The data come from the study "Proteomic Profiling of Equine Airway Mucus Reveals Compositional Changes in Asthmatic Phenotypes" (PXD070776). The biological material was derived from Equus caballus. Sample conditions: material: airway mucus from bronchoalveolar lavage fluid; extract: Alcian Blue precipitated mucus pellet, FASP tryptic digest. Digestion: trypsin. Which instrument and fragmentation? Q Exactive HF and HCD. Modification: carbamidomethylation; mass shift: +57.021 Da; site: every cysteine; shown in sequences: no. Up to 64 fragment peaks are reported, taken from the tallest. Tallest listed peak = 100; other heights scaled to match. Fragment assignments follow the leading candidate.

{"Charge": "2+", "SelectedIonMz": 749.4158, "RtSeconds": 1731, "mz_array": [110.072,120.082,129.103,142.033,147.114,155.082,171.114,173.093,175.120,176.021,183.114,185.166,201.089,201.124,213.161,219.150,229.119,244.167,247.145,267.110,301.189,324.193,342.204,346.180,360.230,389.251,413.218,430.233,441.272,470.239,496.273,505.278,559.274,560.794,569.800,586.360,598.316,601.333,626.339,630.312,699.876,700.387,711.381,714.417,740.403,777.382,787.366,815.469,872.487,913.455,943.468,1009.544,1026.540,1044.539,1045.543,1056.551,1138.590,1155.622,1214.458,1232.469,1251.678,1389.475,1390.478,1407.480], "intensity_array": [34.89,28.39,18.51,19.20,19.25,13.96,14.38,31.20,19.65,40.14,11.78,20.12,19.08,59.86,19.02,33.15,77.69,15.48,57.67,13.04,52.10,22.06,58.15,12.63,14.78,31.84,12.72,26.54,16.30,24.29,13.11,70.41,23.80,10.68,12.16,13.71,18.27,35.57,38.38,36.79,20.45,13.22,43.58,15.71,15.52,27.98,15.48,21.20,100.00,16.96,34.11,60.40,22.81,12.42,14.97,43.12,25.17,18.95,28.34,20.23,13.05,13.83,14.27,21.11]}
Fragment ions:
imm. H	110.072
imm. F	120.082
y1	175.120
a2	219.150
b2	247.145
b3	360.230
y3	389.251
y9-H2O 2+	496.273
y9 2+	505.278
y10-H2O 2+	560.794
y10 2+	569.800
y5	601.333
b5	626.339
y12 2+	699.876
y6	714.417
p-H2O 2+	740.403
y7	815.469
y8	872.487
y9	1009.544
y10	1138.590
y11	1251.678
Ranked matches:
#1 VFLEHGTLPDTLR (fairly confident)
Chemical formula: C68H108N18O20; Theoretical neutral mass: 1496.7987 Da; Intensity explained: 39%; Cleavages seen: 10 of 12; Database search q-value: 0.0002; Protein match: Integrin beta (ITGB2, A0A5F5PT22); Residues: 468-480; Measured neutral mass: 1496.817 Da; Stretches of unproven order: P9-D10, T11-L12